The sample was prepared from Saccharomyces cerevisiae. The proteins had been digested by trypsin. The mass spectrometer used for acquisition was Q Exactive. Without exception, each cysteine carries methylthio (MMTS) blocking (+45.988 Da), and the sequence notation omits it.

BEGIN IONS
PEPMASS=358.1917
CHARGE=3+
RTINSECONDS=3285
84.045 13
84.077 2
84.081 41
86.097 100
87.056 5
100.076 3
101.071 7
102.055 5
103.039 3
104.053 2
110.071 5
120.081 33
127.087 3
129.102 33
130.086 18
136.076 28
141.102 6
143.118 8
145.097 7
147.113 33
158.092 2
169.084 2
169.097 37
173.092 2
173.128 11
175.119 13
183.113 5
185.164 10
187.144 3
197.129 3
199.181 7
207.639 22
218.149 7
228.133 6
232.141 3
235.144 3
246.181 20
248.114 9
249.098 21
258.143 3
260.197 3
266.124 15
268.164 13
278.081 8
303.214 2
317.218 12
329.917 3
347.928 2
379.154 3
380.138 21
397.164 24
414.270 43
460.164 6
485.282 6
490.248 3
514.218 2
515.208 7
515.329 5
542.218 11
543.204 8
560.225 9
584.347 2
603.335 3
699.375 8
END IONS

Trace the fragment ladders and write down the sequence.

With m/z 358.1917 and charge 3+, the precursor has a neutral mass of 1071.553 Da.

From the C-terminus, the y series, with water plus one proton (19.018) as its origin:
y1 147.113: +128.095 = K
y2 246.181: +99.068 = V
y3 317.218: +71.037 = A
y4 414.270: +97.052 = P
Between the last y ion and the whole peptide (MH+): 658.29 = an unassigned stretch

b series | from N-terminus | start H+ (1.007):
b2 266.124: +265.117 = a gap consistent with H + Q
b3 397.164: +131.040 = M
b4 560.225: +163.061 = Y

Between the cleavages of b 560.225 and y 414.270, by the precursor mass: 99.07 = V

Combined: <265.117>MYVPAVK. These steps give only the mass of each gap.

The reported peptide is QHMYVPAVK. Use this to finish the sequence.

Gap 265.117 -> QH (265.117)
Whole peptide: calculated 1071.554 Da, measured 1071.553.

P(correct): 99%
Ions assigned: 84.045 (Q-NH3 immonium) | 84.081 (K-NH3 immonium) | 101.071 (a1) | 104.053 (M immonium) | 110.071 (H immonium) | 129.102 (y1-H2O) | 130.086 (y1-NH3) | 136.076 (Y immonium) | 141.102 (internal PA-CO) | 147.113 (y1) | 169.097 (internal PA) | 197.129 (internal VP) | 207.639 (y4 2+) | 246.181 (y2) | 248.114 (b2-H2O) | 249.098 (b2-NH3) | 266.124 (b2) | 268.164 (internal VPA) | 317.218 (y3) | 379.154 (b3-H2O) | 380.138 (b3-NH3) | 397.164 (b3) | 414.270 (y4) | 542.218 (b4-H2O) | 543.204 (b4-NH3) | 560.225 (b4)